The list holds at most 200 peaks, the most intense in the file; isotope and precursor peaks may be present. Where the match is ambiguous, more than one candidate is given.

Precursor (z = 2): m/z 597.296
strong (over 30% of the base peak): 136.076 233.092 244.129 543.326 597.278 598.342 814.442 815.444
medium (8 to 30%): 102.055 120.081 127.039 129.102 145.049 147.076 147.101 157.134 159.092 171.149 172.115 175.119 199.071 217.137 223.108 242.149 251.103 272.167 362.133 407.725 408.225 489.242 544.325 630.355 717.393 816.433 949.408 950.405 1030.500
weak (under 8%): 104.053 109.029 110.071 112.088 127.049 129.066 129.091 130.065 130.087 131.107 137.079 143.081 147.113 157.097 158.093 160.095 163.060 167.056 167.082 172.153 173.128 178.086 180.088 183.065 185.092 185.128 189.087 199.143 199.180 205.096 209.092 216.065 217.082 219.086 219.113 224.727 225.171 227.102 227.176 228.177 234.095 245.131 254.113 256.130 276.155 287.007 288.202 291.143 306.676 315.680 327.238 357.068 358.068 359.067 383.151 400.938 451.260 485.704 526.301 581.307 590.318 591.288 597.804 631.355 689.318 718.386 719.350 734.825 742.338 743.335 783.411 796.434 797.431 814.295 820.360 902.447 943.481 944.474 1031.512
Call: YSEPSSPSALR, very high, 99%
Mods: none
Molecular formula: C51H80N14O19
Calculated monoisotopic mass: 1192.5724 Da
Cleavages seen: 7 of 10
Order taken from the database: Y1-S2, P7-A9
Annotation:
imm E	102.055
imm R-NH3	112.088
imm Y	136.076
imm Y isotope	137.079
int PS-CO	157.097
int AL-CO	157.134
y_1-NH3	158.093
int PS-H2O	167.082
y_1	175.119
int PS	185.092
int AL	185.128
int SE-CO	189.087
int SE-H2O	199.071
int EP-H2O	209.092
int SE	217.082
a_2	223.108
int EP	227.102
b_2-H2O	233.092
b_2-H2O isotope	234.095
b_2	251.103
int PSA	256.130
y_5(2+)	272.167
y_2	288.202
y_6-H2O(2+)	306.676
y_6(2+)	315.680
b_3-H2O	362.133
y_8(2+)	407.725
y_8(2+) isotope	408.225
y_5-NH3	526.301
y_5	543.326
y_5 isotope	544.325
y_6	630.355
y_6 isotope	631.355
y_7	717.393
y_8-H2O	796.434
y_8-H2O isotope	797.431
y_8	814.442
y_8 isotope	815.444
y_9	943.481

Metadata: Sample source (organism): Chlamydomonas reinhardtii. Experimental condition: strain: 21gr (CC-1690, mt+); genotype: wild type; material: cilia. Proteolytic enzyme: trypsin. Instrument and fragmentation method: Q Exactive HF, HCD.